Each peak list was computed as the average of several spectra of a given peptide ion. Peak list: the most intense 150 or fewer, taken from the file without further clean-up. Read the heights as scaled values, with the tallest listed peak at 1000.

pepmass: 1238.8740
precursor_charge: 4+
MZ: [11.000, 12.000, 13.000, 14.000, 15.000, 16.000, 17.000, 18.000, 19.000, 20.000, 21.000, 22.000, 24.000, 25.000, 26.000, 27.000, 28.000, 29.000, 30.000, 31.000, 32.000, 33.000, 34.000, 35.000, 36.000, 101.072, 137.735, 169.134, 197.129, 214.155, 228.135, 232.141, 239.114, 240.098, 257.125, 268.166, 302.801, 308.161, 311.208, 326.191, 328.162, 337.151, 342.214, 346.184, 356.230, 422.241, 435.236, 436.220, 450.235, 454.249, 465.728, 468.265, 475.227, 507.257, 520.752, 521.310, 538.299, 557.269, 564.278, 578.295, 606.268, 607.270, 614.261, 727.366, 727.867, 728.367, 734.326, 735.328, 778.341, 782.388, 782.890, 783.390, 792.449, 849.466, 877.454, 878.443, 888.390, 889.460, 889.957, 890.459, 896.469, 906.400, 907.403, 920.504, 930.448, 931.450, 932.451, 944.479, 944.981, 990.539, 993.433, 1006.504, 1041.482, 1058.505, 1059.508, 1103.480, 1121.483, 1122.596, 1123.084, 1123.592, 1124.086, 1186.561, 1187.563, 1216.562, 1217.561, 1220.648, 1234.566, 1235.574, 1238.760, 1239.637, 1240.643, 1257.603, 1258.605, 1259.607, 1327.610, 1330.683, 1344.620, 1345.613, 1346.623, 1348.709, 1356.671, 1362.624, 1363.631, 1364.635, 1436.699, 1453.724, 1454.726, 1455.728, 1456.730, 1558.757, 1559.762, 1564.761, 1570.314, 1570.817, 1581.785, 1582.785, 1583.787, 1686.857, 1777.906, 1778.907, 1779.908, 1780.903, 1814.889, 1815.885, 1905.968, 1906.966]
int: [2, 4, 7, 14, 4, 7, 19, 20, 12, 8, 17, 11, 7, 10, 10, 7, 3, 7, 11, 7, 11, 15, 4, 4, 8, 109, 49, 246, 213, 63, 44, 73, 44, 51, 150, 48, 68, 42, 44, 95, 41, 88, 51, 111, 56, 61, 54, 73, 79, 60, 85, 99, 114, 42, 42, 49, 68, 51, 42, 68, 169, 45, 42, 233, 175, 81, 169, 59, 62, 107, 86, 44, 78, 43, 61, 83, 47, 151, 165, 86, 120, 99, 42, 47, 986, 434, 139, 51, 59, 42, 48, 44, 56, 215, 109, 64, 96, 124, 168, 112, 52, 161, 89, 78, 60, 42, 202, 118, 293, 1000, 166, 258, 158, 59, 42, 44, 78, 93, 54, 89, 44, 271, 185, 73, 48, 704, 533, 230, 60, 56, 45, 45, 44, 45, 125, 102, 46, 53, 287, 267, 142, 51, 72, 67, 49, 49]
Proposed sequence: MGTTSTAQQSQIQPVQQPQIQATQQPQIQPVQPVAQQPVQMENGR (almost certain)
Mods: none
Molecular formula: C208H343N65O71S2
Stretches of unproven order: M1-Q8, P14-V15, P18-I28, P30-V31, P38-V39, G44-R45
Marked peaks: 930.448 (y8) | 1453.724 (y13) | 1454.726 (y13 isotope) | 931.450 (y8 isotope) | 1777.906 (y16) | 1362.624 (b13) | 1778.907 (y16 isotope) | 1257.603 (y11) | 169.134 (int(PV-28)) | 727.366 (y13(2+)) | 1455.728 (y13 2nd isotope) | 1058.505 (y9) | 197.129 (int(PV)) | 1234.566 (b12) | 1363.631 (b13 isotope) | 727.867 (y13(2+) isotope) | 734.326 (y6) | 606.268 (y5) | 889.957 (y16(2+) isotope) | 1186.561 (y10) | 1258.605 (y11 isotope) | 889.460 (y16(2+)) | 257.125 (int(QQ)) | 1779.908 (y16 2nd isotope) | 932.451 (y8 2nd isotope) | 1581.785 (y14) | 1235.574 (b12 isotope) | 475.227 (y4) | 346.184 (y3) | 1059.508 (y9 isotope) | 101.072 (immonium Q) | 782.388 (y14-18(2+)) | 1582.785 (y14 isotope) | 906.400 (b9) | 1121.483 (b11) | 1345.613 (b13-17) | 1187.563 (y10 isotope) | 782.890 (y14-18(2+) isotope) | 890.459 (y16(2+) 2nd isotope) | 465.728 (y8(2+)) | 728.367 (y13(2+) 2nd isotope) | 1216.562 (b12-18) | 1344.620 (b13-18) | 1364.635 (b13 2nd isotope) | 232.141 (y2) | 1814.889 (b17) | 538.299 (int(PQIQA)) | 1815.885 (b17 isotope) | 1103.480 (b11-18) | 778.341 (b8) | 422.241 (int(PVQP)) | 1456.730 (y13 3rd isotope) | 1217.561 (b12-18 isotope) | 944.981 (y17-18(2+) isotope) | 1259.607 (y11 2nd isotope) | 735.328 (y6 isotope) | 1041.482 (y9-17) | 1558.757 (b15) | 1346.623 (b13-17 isotope) | 1780.903 (y16 3rd isotope) | 944.479 (y17-18(2+)) | 521.310 (int(PVQPV)) | 1905.968 (y17) | 1906.966 (y17 isotope) | 993.433 (b10) | 1436.699 (y13-17) | 268.166 (int(PVA)) | 888.390 (b9-18) | 1583.787 (y14 2nd isotope) | 1564.761 (y14-17) | 1559.762 (b15 isotope) | 607.270 (y5 isotope) | 783.390 (y14-18(2+) 2nd isotope) | 228.135 (int(VQ)) | 1356.671 (y12) | 520.752 (y9-18(2+)) | 907.403 (b9 isotope) | 328.162 (int(AQQ))

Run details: The specimen is from Escherichia coli. Peptide fragmentation: HCD.